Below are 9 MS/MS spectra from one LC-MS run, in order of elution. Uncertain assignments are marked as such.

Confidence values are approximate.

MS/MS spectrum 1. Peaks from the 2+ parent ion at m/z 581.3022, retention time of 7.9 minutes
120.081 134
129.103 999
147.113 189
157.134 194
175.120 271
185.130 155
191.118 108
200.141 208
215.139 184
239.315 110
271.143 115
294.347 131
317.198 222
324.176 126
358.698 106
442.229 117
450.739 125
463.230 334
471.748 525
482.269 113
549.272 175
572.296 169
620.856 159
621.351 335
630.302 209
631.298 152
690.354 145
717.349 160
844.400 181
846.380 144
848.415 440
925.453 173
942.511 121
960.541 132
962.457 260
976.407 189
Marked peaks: 120.08 -> Imm-F; 129.10 -> y1-H2O; 147.11 -> y1; 200.14 -> b2; 482.27 -> b5; 572.30 -> precursor-H2O++; 848.42 -> y7; 962.46 -> y8
Best hit: AKNPAEFQEK
Estimated confidence: 0.80
Alternatives: none of these - 0.20

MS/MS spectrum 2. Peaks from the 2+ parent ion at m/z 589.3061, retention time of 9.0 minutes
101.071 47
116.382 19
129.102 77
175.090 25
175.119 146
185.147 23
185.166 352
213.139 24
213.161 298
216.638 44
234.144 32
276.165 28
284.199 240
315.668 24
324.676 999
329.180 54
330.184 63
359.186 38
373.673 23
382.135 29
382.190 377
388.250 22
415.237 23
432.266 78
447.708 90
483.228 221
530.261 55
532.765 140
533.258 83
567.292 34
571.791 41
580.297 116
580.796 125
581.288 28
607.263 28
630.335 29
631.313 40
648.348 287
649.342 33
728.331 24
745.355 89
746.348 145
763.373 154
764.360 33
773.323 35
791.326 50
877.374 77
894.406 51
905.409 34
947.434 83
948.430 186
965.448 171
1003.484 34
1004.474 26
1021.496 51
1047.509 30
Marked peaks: -
Best hit: no reliable match

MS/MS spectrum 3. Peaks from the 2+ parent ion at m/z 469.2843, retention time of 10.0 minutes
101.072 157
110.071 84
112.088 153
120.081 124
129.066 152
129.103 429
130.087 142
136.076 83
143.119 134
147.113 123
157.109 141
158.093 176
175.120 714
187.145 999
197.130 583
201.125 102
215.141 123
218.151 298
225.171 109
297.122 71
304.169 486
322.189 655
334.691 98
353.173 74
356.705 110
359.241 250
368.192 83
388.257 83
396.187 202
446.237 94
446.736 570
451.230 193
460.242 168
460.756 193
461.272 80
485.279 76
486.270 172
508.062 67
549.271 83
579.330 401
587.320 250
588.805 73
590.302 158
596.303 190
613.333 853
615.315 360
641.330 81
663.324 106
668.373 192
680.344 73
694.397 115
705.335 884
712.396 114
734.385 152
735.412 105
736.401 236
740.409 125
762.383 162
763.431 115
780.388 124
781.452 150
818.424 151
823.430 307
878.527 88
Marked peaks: 112.09 -> Imm-R-NH3; 157.11 -> y1-H2O; 158.09 -> y1-NH3; 175.12 -> y1; 334.69 -> y6++; 359.24 -> y3; 579.33 -> b5; 668.37 -> y6; 763.43 -> b7; 781.45 -> y7
Best hit: RIPPDLAR
Estimated confidence: 0.55
Alternatives: none of these - 0.45
Another precursor seems to contribute: TIDREFR [z=2] - 215.14 -> b2; 322.19 -> y2; 451.23 -> y3; 486.27 -> b4; 615.32 -> b5; 762.38 -> b6

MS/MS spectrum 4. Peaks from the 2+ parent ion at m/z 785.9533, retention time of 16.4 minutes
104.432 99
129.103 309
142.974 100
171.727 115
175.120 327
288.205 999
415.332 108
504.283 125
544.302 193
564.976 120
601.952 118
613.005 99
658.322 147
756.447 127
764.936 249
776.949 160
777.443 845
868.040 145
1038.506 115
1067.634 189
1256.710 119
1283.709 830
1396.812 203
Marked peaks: 175.12 -> y1; 288.21 -> y2; 504.28 -> y4; 544.30 -> y9++; 776.95 -> precursor-H2O++; 777.44 -> precursor-NH3++; 1067.63 -> b9; 1283.71 -> b11
Best hit: KLLEQARVESELR
Estimated confidence: 0.80
Alternatives: none of these - 0.20

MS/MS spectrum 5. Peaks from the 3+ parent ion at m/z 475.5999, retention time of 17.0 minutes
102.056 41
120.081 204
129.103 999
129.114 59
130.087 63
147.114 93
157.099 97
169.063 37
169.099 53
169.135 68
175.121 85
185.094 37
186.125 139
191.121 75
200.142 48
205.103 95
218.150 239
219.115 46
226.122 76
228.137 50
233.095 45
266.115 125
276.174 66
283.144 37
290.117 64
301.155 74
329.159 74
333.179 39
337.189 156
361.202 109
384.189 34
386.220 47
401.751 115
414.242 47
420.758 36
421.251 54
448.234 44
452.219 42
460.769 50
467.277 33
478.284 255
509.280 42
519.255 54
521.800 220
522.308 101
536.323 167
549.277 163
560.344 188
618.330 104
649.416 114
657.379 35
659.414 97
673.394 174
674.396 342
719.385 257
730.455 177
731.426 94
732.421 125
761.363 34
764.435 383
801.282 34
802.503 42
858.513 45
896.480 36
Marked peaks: 102.06 -> a1; 129.10 -> y1-H2O; 130.09 -> y1-NH3; 147.11 -> y1; 169.06 -> b2-H2O; 266.12 -> b3-H2O; 384.19 -> internal-SPQA; 420.76 -> y8-H2O++; 421.25 -> y8-NH3++; 452.22 -> b5-H2O; 478.28 -> y9++; 509.28 -> internal-PVSPQ; 521.80 -> y10++; 549.28 -> b6-H2O; 560.34 -> y5; 659.41 -> y6; 730.46 -> y7; 858.51 -> y8
Best hit: EGPVSPQAVADKVK
Estimated confidence: 0.99
Modifications: none | From protein: Efflux RND transporter periplasmic adaptor subunit (C3Y92_12865, A0A4P6I2K8)

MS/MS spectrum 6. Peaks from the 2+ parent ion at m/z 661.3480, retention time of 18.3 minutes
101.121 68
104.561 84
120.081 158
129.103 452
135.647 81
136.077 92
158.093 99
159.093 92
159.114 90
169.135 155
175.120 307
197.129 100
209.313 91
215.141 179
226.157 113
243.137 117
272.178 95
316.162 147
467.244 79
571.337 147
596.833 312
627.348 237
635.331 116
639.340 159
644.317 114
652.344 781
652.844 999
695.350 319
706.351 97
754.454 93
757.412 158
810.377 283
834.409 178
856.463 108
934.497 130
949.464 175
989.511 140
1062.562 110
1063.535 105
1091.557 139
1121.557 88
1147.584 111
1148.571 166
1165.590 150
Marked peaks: 120.08 -> Imm-F; 158.09 -> y1-NH3; 175.12 -> y1; 215.14 -> a2; 243.14 -> b2; 316.16 -> y3-NH3; 596.83 -> y11++; 627.35 -> b5; 652.34 -> precursor-H2O++; 652.84 -> precursor-NH3++; 695.35 -> y7; 810.38 -> y8; 949.46 -> y9-NH3; 989.51 -> b9; 1147.58 -> b11
Best hit: ELLRDGASFTGR
Estimated confidence: 0.80
Alternatives: none of these - 0.20

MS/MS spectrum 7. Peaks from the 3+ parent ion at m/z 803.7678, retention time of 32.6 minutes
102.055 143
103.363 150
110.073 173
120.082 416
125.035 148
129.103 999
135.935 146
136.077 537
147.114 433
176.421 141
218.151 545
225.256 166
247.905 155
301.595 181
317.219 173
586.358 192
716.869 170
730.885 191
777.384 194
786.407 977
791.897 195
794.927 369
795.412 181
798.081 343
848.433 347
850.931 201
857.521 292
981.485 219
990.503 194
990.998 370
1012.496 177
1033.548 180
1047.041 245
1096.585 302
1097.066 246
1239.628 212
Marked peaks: 102.06 -> Imm-E; 129.10 -> y1-H2O; 136.08 -> Imm-Y; 147.11 -> y1; 218.15 -> y2; 317.22 -> y3; 798.08 -> precursor-NH3+++; 848.43 -> b7; 857.52 -> y8; 981.49 -> b17-H2O++; 990.50 -> b17++; 991.00 -> b17++ isotope; 1047.04 -> b18++; 1096.59 -> b19++; 1239.63 -> b10
Best hit: YRQALTDYLDNAKGLQELVAK
Estimated confidence: 0.90
Modifications: none | From protein: Chemotaxis protein (C3Y92_12585, A0A4P6HLF4)

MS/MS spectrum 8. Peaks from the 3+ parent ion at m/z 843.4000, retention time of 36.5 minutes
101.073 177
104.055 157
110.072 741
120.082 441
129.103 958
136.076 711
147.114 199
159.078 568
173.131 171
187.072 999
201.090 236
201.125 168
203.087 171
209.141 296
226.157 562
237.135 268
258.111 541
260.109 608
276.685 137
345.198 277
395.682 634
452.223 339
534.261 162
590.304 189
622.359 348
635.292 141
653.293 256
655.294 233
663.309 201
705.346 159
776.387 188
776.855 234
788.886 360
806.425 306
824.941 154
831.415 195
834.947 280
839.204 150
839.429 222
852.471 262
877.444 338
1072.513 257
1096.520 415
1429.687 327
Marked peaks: 104.06 -> Imm-M; 120.08 -> Imm-F; 129.10 -> y1-H2O; 136.08 -> Imm-Y; 147.11 -> y1; 159.08 -> a2; 187.07 -> b2; 258.11 -> b3; 622.36 -> y5; 788.89 -> y13++; 1096.52 -> y9; 1429.69 -> y12
Best hit: DAAEGMYLTFGYIDEETPSYKK
Estimated confidence: 0.90
Modifications: none | From protein: Branched-chain amino acid ABC transporter substrate-binding protein (C3Y92_19645, A0A4P6HPU2)

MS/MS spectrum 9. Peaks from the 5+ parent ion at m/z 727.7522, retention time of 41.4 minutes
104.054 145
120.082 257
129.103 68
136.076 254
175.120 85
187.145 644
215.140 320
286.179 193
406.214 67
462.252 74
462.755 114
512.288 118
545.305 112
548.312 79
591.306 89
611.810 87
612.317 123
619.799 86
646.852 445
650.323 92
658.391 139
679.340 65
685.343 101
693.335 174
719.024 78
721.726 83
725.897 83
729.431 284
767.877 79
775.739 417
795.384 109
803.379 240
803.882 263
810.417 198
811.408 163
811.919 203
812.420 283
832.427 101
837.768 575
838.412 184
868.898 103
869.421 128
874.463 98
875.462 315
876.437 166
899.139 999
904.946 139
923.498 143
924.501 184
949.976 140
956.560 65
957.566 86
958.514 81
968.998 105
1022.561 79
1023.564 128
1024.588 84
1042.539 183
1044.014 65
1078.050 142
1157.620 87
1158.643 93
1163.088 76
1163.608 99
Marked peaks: 104.05 -> Imm-M; 120.08 -> Imm-F; 129.10 -> y1-H2O; 136.08 -> Imm-Y; 591.31 -> y10++; 619.80 -> b12++; 650.32 -> y6; 685.34 -> b6-NH3; 693.34 -> b13++; 767.88 -> y13-NH3++; 803.38 -> b15++; 803.88 -> b15++ isotope; 811.92 -> y14++; 812.42 -> y14++ isotope; 868.90 -> b16++; 876.44 -> y15++; 949.98 -> y16++; 1044.01 -> y18++; 1163.61 -> y10-H2O
Best hit: M[Oxidation]IIGRDHAGVGDFYGMFEAQEIFDRIPYADGK
Estimated confidence: 0.55
Alternatives: MIIGRDHAGVGDFYGM[Oxidation]FEAQEIFDRIPYADGK - 0.35
From protein: sulfate adenylyltransferase (sat, A0A4P6HMC6)
Another precursor seems to contribute: RPEIDAQLVAENIALQLER [z=3] - 175.12 -> y1; 545.31 -> y4; 658.39 -> y5; 729.43 -> y6; 810.42 -> b7; 923.50 -> b8; 956.56 -> y8

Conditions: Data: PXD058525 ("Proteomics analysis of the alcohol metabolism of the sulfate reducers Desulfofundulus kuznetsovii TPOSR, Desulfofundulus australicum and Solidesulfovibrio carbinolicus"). Recorded for this sample: material: cells; genotype: wild type; treatment: electron donor: ethanol; dose: 20 mM; medium: sulfate basal medium with cobalt and vitamin B12; time: mid-exponential phase. Cleavage enzyme: trypsin. Setup: Orbitrap Exploris 480, HCD.